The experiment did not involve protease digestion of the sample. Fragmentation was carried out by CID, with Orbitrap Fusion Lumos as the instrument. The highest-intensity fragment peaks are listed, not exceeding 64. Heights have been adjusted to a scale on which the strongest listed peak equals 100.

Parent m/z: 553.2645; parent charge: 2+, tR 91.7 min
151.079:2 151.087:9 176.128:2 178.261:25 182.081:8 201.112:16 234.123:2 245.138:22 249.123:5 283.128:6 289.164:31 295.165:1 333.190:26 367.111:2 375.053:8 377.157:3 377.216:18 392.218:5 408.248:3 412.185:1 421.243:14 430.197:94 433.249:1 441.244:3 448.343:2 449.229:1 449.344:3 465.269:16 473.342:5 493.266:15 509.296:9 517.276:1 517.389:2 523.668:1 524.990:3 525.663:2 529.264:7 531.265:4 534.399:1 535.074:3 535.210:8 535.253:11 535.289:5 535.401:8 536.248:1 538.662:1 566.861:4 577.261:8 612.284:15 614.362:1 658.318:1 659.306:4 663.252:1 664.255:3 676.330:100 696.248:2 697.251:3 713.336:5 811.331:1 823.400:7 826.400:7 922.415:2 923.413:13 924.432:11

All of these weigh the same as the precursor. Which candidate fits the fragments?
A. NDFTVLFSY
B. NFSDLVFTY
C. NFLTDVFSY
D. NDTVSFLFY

Answer: B

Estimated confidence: confident
Assigned peaks:
182.081,y1
234.123,a2
249.123,int(FT)
283.128,y2
412.185,y3-H2O
430.197,y3
529.264,y4
577.261,b5
658.318,b6-H2O
659.306,b6-NH3
676.330,b6
823.400,b7
826.400,y7-H2O